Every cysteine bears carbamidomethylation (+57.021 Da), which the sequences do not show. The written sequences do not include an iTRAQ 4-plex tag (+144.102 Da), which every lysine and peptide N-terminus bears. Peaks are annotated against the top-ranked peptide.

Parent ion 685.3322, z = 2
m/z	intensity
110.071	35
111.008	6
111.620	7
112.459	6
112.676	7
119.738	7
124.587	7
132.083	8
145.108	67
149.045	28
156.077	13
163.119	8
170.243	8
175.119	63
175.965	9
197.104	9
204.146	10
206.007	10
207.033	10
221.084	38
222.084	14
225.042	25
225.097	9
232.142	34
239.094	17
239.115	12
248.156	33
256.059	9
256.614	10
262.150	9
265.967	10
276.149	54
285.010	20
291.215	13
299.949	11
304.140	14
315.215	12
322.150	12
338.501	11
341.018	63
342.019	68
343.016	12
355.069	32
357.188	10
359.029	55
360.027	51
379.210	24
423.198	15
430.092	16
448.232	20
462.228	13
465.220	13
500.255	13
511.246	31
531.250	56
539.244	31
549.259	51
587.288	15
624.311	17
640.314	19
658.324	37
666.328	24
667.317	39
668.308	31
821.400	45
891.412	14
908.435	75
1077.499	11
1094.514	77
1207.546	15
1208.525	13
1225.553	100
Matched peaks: imm(H) 110.071; intact tag 145.108; y1 175.119; a1 248.156; y2 262.150; b1 276.149; int. SHP-H2O 304.140; int. SHP 322.150; int. PSHT 423.198; b2 462.228; y4 500.255; b3-H2O 531.250; y9-NH3++ 539.244; b3 549.259; y5 587.288; y6-H2O 666.328; y6-NH3 667.317; b4-H2O 668.308; y7 821.400; y8-NH3 891.412; y8 908.435; y9 1094.514
Putative IDs:
1. MWSHPSHTSR - confident, 99%
Modifications: only the fixed ones
Chemical formula: C56[13C]3H88N19[15N]O16S
Bonds covered: 7 of 9
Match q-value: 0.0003
From protein: Predicted gene, 57848 (Tsc22d4, Q3U1U6)
Species: Mus musculus
Neutral mass: 1368.650 Da
Stretches of unproven order: H4-P5, H7-T8

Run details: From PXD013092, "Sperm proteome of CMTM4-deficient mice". The sample was obtained from Mus musculus. Sample details: material: sperm; itraq mix: Cmtm4 knockout and wild type. Peptides were produced with trypsin as the protease. The mass spectrometer used for acquisition was Q Exactive.